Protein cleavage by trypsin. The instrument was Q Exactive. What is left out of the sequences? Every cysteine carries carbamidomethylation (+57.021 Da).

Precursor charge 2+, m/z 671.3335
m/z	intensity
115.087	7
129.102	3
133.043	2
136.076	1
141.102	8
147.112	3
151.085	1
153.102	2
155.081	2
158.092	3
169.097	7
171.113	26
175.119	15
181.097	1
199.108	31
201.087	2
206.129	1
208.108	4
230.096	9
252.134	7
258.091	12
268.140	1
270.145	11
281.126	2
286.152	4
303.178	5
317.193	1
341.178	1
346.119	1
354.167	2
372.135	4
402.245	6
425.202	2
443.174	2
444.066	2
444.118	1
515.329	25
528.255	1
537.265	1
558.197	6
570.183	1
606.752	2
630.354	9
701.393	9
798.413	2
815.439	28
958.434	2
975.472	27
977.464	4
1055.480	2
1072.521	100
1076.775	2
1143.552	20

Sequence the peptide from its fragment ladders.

With m/z 671.3335 and charge 2+, the precursor has a neutral mass of 1340.652 Da.

y fragments, read from the C-terminus, starting with one water and one proton (19.018):
y1 175.119: +156.101 = R
y2 303.178: +128.059 = Q
y3 402.245: +99.067 = V
y4 515.329: +113.084 = L/I
y5 630.354: +115.025 = D
y6 701.393: +71.039 = A
y7 815.439: +114.046 = N
y8 975.472: +160.033 = C(+57.02)
y9 1072.521: +97.049 = P
y10 1143.552: +71.031 = A
Spacing between the final y ion and MH+: 198.11 = perhaps P + T (order unknown)

b series from the N-terminal end, starting value H+ (1.007):
b2 199.108: +198.101 = perhaps P + T (order unknown)
b3 270.145: +71.037 = A

From these steps alone: [gap 198.101]APCNADLVQR. Mass does not tell L from I, so L stands for either.

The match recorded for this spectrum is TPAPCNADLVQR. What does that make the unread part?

The gap of 198.101 is TP, calculated 198.100.
Total: 1340.651 Da calculated, 1340.652 Da from the precursor.

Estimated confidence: confident, 99%
Annotation:
- 175.119: y1+
- 303.178: y2+
- 402.245: y3+
- 515.329: y4+
- 630.354: y5+
- 701.393: y6+
- 815.439: y7+
- 975.472: y8+
- 1072.521: y9+
- 1143.552: y10+
- 199.108: b2+
- 270.145: b3+
- 158.092: y1-NH3+
- 286.152: y2-NH3+
- 798.413: y7-NH3+
- 958.434: y8-NH3+
- 528.255: y9-NH3++
- 181.097: b2-H2O+
- 252.134: b3-H2O+
- 171.113: a2+
- 141.102: PA-CO internal
- 169.097: PA internal
- 230.096: PC-CO internal
- 258.091: PC internal
- 346.119: CNA internal
- 372.135: PCN internal
- 443.174: APCN internal
- 558.197: PCNAD internal
- 133.043: Imm-C(cam)